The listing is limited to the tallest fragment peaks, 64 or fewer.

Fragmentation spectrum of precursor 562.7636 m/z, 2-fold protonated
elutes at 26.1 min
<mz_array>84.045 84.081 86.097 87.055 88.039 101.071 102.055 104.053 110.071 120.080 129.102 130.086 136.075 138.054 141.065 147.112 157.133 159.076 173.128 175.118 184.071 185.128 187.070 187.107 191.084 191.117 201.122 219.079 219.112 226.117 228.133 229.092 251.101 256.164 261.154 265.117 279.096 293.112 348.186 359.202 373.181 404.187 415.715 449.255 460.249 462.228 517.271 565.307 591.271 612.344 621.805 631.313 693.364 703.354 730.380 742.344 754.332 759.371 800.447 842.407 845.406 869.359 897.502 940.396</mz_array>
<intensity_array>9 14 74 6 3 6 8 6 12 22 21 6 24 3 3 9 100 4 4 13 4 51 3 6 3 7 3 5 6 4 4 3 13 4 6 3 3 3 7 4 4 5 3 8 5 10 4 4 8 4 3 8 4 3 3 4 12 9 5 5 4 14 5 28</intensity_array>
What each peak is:
mz,ion
147.112,y(1) +K
261.154,y(2) +N
348.186,y(3) +S
462.228,y(4) +N
591.271,y(5) +E
754.332,y(6) +Y
869.359,y(7) +D
940.396,y(8) +A
185.128,b(2) +AL
256.164,b(3) +A
129.102,y(1)-H2O
130.086,y(1)-NH3
157.133,a(2)
159.076,int AD-CO
187.070,int AD
251.101,int DY-CO
265.117,int YE-CO
279.096,int DY
293.112,int YE
84.045,Imm-E-H2O
84.081,Imm-K-NH3
86.097,Imm-L/I
87.055,Imm-N
88.039,Imm-D
102.055,Imm-E
136.075,Imm-Y
Likeliest peptide: ALADYENSNK
Posterior probability: 0.99
Other contenders: none
Modified residues: none
Precursor mass error: -1.7 ppm
Intensity explained: 68%
Backbone bonds with an ion: 8 of 9
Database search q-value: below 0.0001
From protein: Sorting nexin (SNX5, A0A671YP77)
Protein's organism: Sparus aurata
Precursor neutral mass: 1123.513 Da
Stretches of unproven order: A1-L2

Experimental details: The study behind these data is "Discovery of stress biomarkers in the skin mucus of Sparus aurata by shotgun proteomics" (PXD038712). Biological source: Sparus aurata. Recorded for this sample: material: skin mucus; treatment: hypoxia. The proteins were cleaved with trypsin. Which instrument? Q Exactive.